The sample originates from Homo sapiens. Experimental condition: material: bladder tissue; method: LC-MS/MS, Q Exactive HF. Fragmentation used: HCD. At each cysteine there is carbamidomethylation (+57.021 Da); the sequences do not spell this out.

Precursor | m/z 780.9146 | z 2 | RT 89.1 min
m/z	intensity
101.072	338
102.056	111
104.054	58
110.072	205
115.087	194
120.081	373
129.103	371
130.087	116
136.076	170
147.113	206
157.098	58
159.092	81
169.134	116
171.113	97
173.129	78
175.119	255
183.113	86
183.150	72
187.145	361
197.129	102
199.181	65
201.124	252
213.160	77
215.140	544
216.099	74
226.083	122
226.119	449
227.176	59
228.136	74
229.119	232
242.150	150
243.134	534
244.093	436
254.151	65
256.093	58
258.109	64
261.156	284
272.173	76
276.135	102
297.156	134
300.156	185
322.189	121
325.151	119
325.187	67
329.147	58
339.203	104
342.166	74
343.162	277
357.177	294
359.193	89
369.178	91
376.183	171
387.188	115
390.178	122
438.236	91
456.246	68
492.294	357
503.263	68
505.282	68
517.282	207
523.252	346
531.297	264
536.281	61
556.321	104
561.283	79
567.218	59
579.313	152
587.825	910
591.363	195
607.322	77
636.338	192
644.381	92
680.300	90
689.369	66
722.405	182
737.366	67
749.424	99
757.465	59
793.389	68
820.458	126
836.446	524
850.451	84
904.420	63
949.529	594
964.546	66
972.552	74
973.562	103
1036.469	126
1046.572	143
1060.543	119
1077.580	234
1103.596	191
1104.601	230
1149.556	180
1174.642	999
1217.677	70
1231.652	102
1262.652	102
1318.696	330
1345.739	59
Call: LEGSPQLNMVGLFR (very strong)
Modified residues: none; Chemical formula: C69H113N19O20S; Monoisotopic mass: 1559.8130 Da; Error: +1.1 ppm; Intensity explained: 42%; Backbone bonds with an ion: 11 of 13; From protein: Mitochondrial adenyl nucleotide antiporter SLC25A24 (SLC25A24, Q6NUK1); Observed mass: 1559.815 Da; Residues the ladder does not order: L1-E2, G11-L12
Ion assignments:
immonium Q	101.072
immonium E	102.056
immonium M	104.054
immonium F	120.081
y1	175.119
a2	215.140
b2	243.134
b3	300.156
y2	322.189
PQL internal	339.203
a4	359.193
b4-H2O	369.178
b4	387.188
y4	492.294
y10-NH3²⁺	579.313
y10²⁺	587.825
y5	591.363
y6	722.405
y7	836.446
y8	949.529
y9	1077.580
y10	1174.642
y12	1318.696